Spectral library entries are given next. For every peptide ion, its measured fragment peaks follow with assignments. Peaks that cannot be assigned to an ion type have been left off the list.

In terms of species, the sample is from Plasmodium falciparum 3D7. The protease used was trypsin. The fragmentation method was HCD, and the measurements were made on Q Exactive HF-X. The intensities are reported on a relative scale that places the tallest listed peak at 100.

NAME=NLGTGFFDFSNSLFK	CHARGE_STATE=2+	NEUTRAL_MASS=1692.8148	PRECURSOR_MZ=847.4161
m/z,интенсивность (%),отнесение
120.081,30,imm(F)
129.102,16,y1-18
200.140,100,a2
211.108,12,b2-17
228.135,56,b2
285.157,14,b3
294.183,15,y2
363.169,5,internal GTGF
407.263,5,y3
425.213,4,b5-18
494.295,5,y4
608.343,8,y5
695.368,14,y6
842.442,23,y7
957.472,34,y8
1086.514,5,y9-18
1104.541,37,y9
1251.600,14,y10
1308.618,27,y11
1409.661,10,y12
1448.668,5,y13-18
1449.695,4,y13-17
1466.696,27,y13
Posterior probability: 99%

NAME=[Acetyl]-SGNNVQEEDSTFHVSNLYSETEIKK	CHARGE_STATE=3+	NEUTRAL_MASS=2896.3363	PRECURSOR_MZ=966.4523
m/z,интенсивность (%),отнесение
275.208,28,y2
283.103,12,b3-18
286.114,24,internal GNN
301.114,21,b3
388.291,15,y3
397.144,22,b4-18
398.131,55,b4-17
415.157,100,b4
496.215,18,b5-18
497.198,28,b5-17
514.226,66,b5
618.381,11,y5
834.458,22,y7
941.985,18,y16^2+
997.521,26,y8
1064.013,18,y18^2+
1184.066,57,y20-17^2+
1192.574,43,y20^2+
1242.109,20,y21^2+
1311.681,51,y11
1410.748,19,y12
1547.818,22,y13
Posterior probability: 99%

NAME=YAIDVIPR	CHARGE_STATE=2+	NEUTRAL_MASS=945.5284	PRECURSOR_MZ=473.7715
m/z,интенсивность (%),отнесение
70.066,10,imm(P)
86.097,100,imm(L/I)
207.113,9,a2
484.327,7,y4
562.295,2,b5
599.350,8,y5
712.435,6,y6
783.479,2,y7
Posterior probability: 99%

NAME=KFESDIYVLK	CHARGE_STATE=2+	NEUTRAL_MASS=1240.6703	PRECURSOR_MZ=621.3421
m/z,интенсивность (%),отнесение
86.097,47,imm(L/I)
129.103,100,y1-18
136.076,58,imm(Y)
147.113,36,y1
260.197,19,y2
359.263,5,y3
405.208,4,b3
607.276,4,b5
720.347,8,b6
883.419,10,b7
966.528,13,y8
982.502,9,b8
1113.581,15,y9
Posterior probability: 99%